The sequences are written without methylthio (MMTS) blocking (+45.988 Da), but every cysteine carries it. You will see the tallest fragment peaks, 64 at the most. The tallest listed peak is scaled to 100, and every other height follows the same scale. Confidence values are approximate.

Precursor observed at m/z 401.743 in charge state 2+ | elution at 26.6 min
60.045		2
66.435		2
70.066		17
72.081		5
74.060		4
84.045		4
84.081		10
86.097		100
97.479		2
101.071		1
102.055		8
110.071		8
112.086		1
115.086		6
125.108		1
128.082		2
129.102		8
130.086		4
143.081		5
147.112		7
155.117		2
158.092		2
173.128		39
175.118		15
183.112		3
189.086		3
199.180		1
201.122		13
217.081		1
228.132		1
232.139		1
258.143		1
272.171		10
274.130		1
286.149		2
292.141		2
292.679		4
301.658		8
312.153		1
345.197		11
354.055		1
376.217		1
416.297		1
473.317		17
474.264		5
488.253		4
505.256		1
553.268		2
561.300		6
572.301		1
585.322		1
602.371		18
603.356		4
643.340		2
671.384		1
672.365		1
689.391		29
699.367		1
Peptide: LSEGIRK
Confidence: probable
Modifications: none
Molecular formula: C34H63N11O11
Monoisotopic mass: 801.4709 Da
Share of listed intensity explained: 65%
Backbone bonds with an ion: 5 of 6
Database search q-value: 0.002
From protein: Transaldolase (TAL1, P15019)
Residues: 311-317
Organism: Saccharomyces cerevisiae
Order taken from the database: I5-R6
Labelled peaks: 86.097 immonium L/I, 173.128 a2, 689.391 y6, 473.317 y4, 201.122 b2, 345.197 y6++, 84.081 immonium K-NH3, 102.055 immonium E, 129.102 y1-H2O, 147.112 y1, 84.045 immonium E-H2O, 292.679 y5-H2O++, 130.086 y1-NH3, 189.086 SE-CO internal, 183.112 b2-H2O, 60.045 immonium S, 312.153 b3-H2O, 672.365 y6-NH3, 671.384 y6-H2O, 112.086 immonium R-NH3, 217.081 SE internal, 416.297 y3

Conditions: The sample derives from Saccharomyces cerevisiae. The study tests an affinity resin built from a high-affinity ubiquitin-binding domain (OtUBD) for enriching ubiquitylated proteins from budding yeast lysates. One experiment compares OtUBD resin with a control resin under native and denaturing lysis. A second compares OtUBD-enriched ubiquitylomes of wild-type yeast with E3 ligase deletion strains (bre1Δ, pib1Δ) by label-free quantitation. Sample details: material: whole cell lysate, affinity pulldown eluate; medium: YPD; time: mid-exponential phase. The sample was digested using trypsin. The measurements were made on Q Exactive.